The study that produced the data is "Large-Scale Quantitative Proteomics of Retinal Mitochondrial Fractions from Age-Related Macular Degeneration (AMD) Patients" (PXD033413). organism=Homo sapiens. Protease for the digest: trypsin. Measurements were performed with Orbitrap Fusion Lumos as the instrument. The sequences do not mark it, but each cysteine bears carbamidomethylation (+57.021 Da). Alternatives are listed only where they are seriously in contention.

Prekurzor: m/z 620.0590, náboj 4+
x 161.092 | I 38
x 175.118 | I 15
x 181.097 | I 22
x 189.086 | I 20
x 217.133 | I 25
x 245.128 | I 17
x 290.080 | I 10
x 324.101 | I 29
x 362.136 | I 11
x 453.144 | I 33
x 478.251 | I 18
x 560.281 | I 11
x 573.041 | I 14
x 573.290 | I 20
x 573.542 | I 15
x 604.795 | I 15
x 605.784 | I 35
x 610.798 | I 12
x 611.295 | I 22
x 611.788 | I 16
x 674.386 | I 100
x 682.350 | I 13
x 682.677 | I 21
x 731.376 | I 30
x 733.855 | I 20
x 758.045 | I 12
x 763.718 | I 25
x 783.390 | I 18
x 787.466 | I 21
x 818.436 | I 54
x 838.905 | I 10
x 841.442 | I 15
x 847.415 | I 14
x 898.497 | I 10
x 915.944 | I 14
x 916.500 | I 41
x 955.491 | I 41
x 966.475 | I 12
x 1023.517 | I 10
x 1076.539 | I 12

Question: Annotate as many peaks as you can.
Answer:
y1 +R	175.12
y7	818.44
y8 +H	955.49
y8(2+)	478.25
y12(2+)	733.86
y13(2+) +V	783.39
y14(2+) +Q	847.42
y15(2+) +H	915.94
y16(2+) +T	966.48
y17(3+) +L	682.35
y18(3+) +F	731.38
y19(3+) +P	763.72
y19(4+)	573.04
b2 +TS	189.09
y14-NH3(2+)	838.91
a2	161.09
y19(4+) isotope	573.29
y19(4+) 2nd isotope	573.54

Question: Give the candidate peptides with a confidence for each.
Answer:
* TSPFLTHQVFNSYHSETNIVR, 0.99